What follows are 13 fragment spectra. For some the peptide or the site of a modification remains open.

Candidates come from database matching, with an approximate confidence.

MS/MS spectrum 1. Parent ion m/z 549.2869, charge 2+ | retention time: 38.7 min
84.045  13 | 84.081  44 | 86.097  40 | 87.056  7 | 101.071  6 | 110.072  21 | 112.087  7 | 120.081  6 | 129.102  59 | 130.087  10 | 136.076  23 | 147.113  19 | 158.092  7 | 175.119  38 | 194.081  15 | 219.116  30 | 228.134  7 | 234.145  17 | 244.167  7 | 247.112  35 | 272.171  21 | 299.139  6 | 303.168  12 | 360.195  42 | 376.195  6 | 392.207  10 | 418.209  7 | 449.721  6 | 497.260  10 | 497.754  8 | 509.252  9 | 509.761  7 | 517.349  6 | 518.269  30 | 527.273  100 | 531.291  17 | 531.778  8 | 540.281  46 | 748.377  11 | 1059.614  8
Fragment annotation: 175.119 (y1+), 517.349 (y4+), 392.207 (y6++), 449.721 (y7++), 158.092 (y1-NH3+), 540.281 (precursor-H2O++), 84.081 (K-NH3 immonium), 86.097 (L/I immonium), 112.087 (R-NH3 immonium)
Call: KADIDLTKR, carrying a calcium ion in place of two protons (+37.947 Da) at an undetermined site, 65%

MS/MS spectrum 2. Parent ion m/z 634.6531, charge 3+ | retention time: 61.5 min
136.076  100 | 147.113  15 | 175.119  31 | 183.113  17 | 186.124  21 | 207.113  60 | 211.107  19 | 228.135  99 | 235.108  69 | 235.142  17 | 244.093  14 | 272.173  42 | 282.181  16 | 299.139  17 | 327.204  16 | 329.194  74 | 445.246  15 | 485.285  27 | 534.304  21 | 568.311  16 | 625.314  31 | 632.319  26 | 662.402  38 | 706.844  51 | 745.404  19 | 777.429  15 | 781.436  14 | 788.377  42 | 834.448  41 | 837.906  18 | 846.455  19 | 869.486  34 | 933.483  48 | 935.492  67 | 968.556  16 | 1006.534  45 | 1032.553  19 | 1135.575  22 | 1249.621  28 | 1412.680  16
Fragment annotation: 175.119 (y1+), 272.173 (y2+), 186.124 (y3++), 534.304 (y4+), 662.402 (y5+), 777.429 (y6+), 834.448 (y7+), 935.492 (y8+), 1006.534 (y9+), 1135.575 (y10+), 1249.621 (y11+), 625.314 (y11++), 1412.680 (y12+), 706.844 (y12++), 788.377 (y13++), 837.906 (y14++), 228.135 (b2+), 327.204 (b3+), 211.107 (b2-NH3+), 244.093 (int. NE), 136.076 (Y immonium)
Call: INVYYNEATGN[Deamidated]KYVPR, 99%

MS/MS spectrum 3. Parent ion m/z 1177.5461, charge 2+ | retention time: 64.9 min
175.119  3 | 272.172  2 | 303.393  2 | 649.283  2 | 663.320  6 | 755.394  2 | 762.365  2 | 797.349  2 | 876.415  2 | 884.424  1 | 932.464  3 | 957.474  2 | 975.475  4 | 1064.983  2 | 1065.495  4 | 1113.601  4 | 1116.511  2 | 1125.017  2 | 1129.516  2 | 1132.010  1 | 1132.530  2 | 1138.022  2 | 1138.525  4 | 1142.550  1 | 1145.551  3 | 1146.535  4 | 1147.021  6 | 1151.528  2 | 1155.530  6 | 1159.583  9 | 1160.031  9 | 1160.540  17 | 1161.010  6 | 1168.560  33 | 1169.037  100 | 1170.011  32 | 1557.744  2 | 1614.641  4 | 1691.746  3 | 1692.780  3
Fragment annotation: 175.119 (y1+), 663.320 (y6+), 1557.744 (y15+), 1064.983 (y20++), 797.349 (b7+), 1691.746 (b16+), 1169.037 (precursor-NH3++)
Call: QPYAVSELAGHQTSAESWGTGR with a sodium ion in place of a proton (+21.982 Da); the site is not settled, 30%

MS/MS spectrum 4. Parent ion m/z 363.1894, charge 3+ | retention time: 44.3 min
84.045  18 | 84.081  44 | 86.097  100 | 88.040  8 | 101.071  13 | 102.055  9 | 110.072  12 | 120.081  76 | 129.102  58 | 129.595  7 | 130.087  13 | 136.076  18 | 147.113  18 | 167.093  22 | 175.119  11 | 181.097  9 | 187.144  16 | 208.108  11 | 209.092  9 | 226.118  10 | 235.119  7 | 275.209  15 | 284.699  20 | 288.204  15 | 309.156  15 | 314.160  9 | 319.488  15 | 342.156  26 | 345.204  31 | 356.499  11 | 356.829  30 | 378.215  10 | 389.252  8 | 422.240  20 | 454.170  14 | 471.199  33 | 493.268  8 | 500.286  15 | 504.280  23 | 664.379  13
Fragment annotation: 147.113 (y1+), 275.209 (y2+), 504.280 (y5+), 342.156 (b2+), 471.199 (b3+), 129.102 (y1-H2O+), 130.087 (y1-NH3+), 129.595 (y2-NH3++), 167.093 (a1+), 314.160 (a2+), 84.045 (E-H2O immonium), 84.081 (K-NH3 immonium), 86.097 (L/I immonium), 88.040 (D immonium), 102.055 (E immonium), 110.072 (H immonium), 120.081 (F immonium)
Call: [Carbamidomethyl]-HFELGGDKK, 70%

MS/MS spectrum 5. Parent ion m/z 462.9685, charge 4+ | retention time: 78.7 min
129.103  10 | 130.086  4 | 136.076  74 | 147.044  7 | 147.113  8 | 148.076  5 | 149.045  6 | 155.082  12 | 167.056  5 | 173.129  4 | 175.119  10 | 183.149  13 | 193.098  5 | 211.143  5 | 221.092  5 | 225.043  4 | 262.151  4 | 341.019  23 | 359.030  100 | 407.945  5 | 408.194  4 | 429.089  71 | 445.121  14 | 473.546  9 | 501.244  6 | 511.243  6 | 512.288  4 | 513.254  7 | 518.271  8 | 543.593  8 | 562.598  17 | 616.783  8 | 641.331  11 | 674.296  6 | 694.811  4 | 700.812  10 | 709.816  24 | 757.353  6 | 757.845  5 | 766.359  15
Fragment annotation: 175.119 (y1+), 262.151 (y2+), 518.271 (y4+), 616.783 (y10++), 674.296 (y11++), 709.816 (y12++), 766.359 (y13++), 407.945 (y14++++), 221.092 (b2+), 501.244 (y4-NH3+), 700.812 (y12-H2O++), 757.353 (y13-H2O++), 757.845 (y13-NH3++), 193.098 (a2+), 136.076 (Y immonium), 408.194 (y14++++ M+1)
Call: YGPIADVSIVYDQQSR + a calcium ion in place of two protons (+37.947 Da) (site open), 90%

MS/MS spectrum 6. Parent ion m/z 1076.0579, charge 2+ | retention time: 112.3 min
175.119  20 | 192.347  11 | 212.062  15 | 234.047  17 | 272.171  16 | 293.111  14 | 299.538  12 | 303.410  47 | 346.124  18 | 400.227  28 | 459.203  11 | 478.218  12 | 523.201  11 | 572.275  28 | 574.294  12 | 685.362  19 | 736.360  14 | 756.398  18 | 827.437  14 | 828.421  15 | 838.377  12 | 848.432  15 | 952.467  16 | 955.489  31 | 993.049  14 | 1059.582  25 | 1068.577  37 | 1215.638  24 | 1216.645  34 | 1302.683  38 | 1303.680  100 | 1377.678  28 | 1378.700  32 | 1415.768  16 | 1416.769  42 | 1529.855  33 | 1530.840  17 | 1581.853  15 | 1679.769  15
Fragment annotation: 175.119 (y1+), 272.171 (y2+), 400.227 (y3+), 572.275 (y5+), 685.362 (y6+), 756.398 (y7+), 827.437 (y8+), 955.489 (y9+), 1068.577 (y10+), 1215.638 (y11+), 1302.683 (y12+), 1415.768 (y13+), 523.201 (b4+), 848.432 (b7+), 1377.678 (b12-NH3+), 1216.645 (y11+ M+1), 1303.680 (y12+ M+1), 1416.769 (y13+ M+1)
Call: ETYEVLLSFIQAALGDQPR picked at isotope +1, 80%

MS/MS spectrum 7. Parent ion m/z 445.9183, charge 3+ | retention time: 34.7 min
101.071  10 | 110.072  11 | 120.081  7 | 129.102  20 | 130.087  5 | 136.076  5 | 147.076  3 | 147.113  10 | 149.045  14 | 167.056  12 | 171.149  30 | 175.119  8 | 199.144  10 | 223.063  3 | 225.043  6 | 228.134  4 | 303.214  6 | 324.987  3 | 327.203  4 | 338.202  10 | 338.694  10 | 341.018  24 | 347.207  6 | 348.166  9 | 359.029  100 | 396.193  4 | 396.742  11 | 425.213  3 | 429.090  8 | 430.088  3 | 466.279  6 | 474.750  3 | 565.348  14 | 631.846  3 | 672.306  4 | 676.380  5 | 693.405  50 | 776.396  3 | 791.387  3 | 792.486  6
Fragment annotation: 147.113 (y1+), 425.213 (b8++), 129.102 (y1-H2O+), 130.087 (y1-NH3+), 101.071 (Q immonium)
Call: GKDLIGVQNLLK with a potassium ion in place of a proton (+37.956 Da); the site is not settled, 40% / TVGFGTRSRNLK, 5%
More than one peptide fits the precursor and some of the fragments.

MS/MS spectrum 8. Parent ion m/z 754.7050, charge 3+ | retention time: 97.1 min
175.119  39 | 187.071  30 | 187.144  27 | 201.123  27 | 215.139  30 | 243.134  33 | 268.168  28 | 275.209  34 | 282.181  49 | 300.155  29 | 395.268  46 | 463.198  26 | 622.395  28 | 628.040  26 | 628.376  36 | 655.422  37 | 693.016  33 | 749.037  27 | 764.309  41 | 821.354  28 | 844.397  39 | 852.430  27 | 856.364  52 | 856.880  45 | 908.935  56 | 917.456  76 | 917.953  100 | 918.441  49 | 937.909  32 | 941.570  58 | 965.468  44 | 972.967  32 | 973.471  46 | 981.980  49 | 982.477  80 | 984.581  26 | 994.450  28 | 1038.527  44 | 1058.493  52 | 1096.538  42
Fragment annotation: 275.209 (y2+), 622.395 (y5+), 917.456 (y15++), 981.980 (y16++), 1038.527 (y17++), 187.071 (b2+), 300.155 (b3+), 1058.493 (b18++), 908.935 (y15-NH3++), 972.967 (y16-H2O++), 973.471 (y16-NH3++), 749.037 (precursor-NH3+++), 917.953 (y15++ M+1), 982.477 (y16++ M+1)
Call: ADLEMQIESLTEELAYLKK with a potassium ion in place of a proton (+37.956 Da) (unlocalised), 40%

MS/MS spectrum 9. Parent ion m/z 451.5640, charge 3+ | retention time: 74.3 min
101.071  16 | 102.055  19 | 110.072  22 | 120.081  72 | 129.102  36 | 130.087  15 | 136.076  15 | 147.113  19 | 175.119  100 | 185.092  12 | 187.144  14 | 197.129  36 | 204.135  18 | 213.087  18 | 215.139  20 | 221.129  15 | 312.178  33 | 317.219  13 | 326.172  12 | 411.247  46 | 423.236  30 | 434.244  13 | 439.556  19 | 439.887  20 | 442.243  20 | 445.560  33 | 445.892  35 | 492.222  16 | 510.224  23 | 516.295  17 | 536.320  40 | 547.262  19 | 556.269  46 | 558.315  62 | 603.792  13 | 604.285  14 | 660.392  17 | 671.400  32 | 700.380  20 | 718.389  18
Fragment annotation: 147.113 (y1+), 204.135 (y2+), 317.219 (y3+), 556.269 (y11++), 129.102 (y1-H2O+), 130.087 (y1-NH3+), 547.262 (y11-H2O++), 101.071 (a1+), 445.560 (precursor-H2O+++), 445.892 (precursor-NH3+++)
Call: QLGGSVELVDIGK with a calcium ion in place of two protons (+37.947 Da) (unlocalised), 40%

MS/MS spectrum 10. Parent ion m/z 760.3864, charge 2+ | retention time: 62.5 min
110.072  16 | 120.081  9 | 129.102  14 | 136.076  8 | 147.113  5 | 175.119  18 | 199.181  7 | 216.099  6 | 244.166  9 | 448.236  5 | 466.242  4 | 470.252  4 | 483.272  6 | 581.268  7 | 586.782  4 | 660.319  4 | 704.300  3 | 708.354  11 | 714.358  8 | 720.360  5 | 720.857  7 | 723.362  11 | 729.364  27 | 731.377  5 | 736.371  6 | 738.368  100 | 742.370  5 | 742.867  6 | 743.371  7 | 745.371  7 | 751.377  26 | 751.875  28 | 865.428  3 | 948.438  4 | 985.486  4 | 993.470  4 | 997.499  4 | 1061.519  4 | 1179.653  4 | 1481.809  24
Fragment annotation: -
Call: no confident match

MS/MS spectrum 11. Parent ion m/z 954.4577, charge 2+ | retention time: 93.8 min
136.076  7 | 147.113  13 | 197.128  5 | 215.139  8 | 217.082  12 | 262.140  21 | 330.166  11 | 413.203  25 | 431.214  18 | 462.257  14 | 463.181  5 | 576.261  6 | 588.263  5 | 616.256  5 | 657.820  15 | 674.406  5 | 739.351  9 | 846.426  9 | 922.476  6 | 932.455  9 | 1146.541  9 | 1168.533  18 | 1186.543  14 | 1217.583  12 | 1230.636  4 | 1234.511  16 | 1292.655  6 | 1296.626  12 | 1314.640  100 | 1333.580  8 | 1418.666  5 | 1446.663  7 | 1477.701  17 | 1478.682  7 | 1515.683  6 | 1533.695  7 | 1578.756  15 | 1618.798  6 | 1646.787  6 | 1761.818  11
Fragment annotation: 147.113 (y1+), 262.140 (y2+), 462.257 (y4+), 674.406 (y6+), 1146.541 (y10+), 1217.583 (y11+), 1314.640 (y12+), 657.820 (y12++), 1477.701 (y13+), 739.351 (y13++), 1578.756 (y14+), 846.426 (y15++), 217.082 (b2+), 330.166 (b3+), 431.214 (b4+), 1234.511 (b11+), 1333.580 (b12+), 1446.663 (b13+), 1533.695 (b14+), 1646.787 (b15+), 1761.818 (b16+), 1296.626 (y12-H2O+), 413.203 (b4-H2O+), 576.261 (b5-H2O+), 1515.683 (b14-H2O+), 1418.666 (a13+), 197.128 (int. IT-H2O), 215.139 (int. IT), 136.076 (Y immonium)
Call: TDITYPAGFMDVISIDK and a sodium ion in place of a proton (+21.982 Da), position not fixed by the fragments, 90%

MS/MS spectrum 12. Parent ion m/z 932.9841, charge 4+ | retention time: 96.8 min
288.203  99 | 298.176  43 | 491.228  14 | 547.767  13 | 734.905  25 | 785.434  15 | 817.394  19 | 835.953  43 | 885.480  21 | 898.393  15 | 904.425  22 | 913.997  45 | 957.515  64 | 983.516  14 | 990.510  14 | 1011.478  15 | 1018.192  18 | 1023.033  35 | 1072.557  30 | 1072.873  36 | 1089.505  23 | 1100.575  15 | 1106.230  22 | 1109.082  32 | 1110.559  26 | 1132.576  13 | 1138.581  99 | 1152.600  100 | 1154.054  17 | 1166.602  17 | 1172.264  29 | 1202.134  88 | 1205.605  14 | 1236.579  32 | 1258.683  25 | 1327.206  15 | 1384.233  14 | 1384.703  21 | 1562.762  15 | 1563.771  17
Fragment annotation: 288.203 (y2+), 983.516 (y9+), 734.905 (y13++), 785.434 (y14++), 835.953 (y15++), 885.480 (y16++), 913.997 (y17++), 957.515 (y18++), 1023.033 (y19++), 1109.082 (y21++), 1152.600 (y22++), 1202.134 (y23++), 1258.683 (y24++), 1327.206 (y25++), 1384.233 (y26++), 1018.192 (y29+++), 1072.557 (y30+++), 1106.230 (y31+++), 1138.581 (y32+++), 1172.264 (y33+++), 1100.575 (y21-NH3++), 298.176 (b3-H2O+), 1562.762 (b30-NH3++)
Call: LTTPTYGDLNHLVSATMSGVTTS[Dehydrated]LRFPGQLNADLR, 60% / LTTPTYGDLNHLVSATMSGVTTSLRFPGQLNAD[Dehydrated]LR, 20% / LTTPTYGDLNHLVSATMSGVTT[Dehydrated]SLRFPGQLNADLR, 5%
The fragments leave the site open.

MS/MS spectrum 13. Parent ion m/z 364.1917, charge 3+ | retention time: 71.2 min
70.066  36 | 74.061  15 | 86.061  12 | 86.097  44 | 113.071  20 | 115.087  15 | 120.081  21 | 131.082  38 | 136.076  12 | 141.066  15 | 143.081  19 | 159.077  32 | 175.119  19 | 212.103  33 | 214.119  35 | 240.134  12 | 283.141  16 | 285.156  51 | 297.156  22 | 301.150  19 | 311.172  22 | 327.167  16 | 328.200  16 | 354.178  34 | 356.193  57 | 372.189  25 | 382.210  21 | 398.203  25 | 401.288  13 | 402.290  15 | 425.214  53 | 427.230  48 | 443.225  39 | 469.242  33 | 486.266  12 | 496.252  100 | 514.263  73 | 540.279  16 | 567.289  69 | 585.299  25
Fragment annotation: 143.081 (b2+), 214.119 (b3+), 285.156 (b4+), 356.193 (b5+), 427.230 (b6+), 115.087 (a2+), 328.200 (a5+), 74.061 (T immonium), 86.097 (L/I immonium)
Call: AAAAAAAATM[Oxidation]ALA, 70%

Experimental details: Species: Homo sapiens. Proteolysis: trypsin. Acquired on Q Exactive HF with HCD.